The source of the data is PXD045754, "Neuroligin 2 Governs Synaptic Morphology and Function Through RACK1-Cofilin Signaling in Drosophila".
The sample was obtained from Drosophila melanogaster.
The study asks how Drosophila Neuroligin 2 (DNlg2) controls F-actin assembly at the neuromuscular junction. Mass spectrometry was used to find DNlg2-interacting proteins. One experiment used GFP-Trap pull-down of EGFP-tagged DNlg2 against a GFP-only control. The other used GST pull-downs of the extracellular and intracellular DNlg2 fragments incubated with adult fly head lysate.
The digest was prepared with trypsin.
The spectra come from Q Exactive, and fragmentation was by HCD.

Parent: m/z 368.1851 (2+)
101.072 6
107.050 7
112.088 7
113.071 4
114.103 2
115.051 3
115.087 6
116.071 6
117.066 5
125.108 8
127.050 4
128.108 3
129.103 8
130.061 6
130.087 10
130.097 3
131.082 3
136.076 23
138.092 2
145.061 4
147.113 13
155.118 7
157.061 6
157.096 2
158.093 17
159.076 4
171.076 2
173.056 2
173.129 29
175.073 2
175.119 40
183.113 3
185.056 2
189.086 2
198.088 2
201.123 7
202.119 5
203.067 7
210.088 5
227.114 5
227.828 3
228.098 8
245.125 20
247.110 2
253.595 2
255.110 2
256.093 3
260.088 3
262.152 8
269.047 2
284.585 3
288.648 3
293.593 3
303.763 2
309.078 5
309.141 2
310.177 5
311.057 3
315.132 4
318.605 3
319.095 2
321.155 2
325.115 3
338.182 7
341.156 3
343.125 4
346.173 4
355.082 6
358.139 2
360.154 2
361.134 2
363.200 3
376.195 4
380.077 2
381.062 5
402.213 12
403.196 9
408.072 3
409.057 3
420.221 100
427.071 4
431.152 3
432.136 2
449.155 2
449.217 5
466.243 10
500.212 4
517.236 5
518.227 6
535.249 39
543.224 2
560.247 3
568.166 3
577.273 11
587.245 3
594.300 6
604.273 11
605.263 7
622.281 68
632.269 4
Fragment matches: 175.119 y1+ | 262.152 y2+ | 363.200 y3+ | 420.221 y4+ | 535.249 y5+ | 622.281 y6+ | 201.123 b2+ | 158.093 y1-NH3+ | 245.125 y2-NH3+ | 346.173 y3-NH3+ | 402.213 y4-H2O+ | 403.196 y4-NH3+ | 517.236 y5-H2O+ | 518.227 y5-NH3+ | 604.273 y6-H2O+ | 183.113 b2-H2O+ | 173.129 a2+ | 131.082 int GT-CO | 145.061 int DG-CO | 159.076 int GT | 171.076 int TS-H2O | 173.056 int DG | 175.073 int SD-CO | 185.056 int SD-H2O | 189.086 int TS | 203.067 int SD | 260.088 int SDG | 361.134 int SDGT | 112.088 imm(R-NH3)
Assignment: LSDGTSR (99%)
Monoisotopic mass: 734.3559 Da; Share of listed intensity explained: 56%; Backbone bonds with an ion: 6 of 6; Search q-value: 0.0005; Protein: Adult cuticle protein 65Aa (Acp65Aa, P91941); Organism: Drosophila melanogaster; Order not fixed by the main ion series: none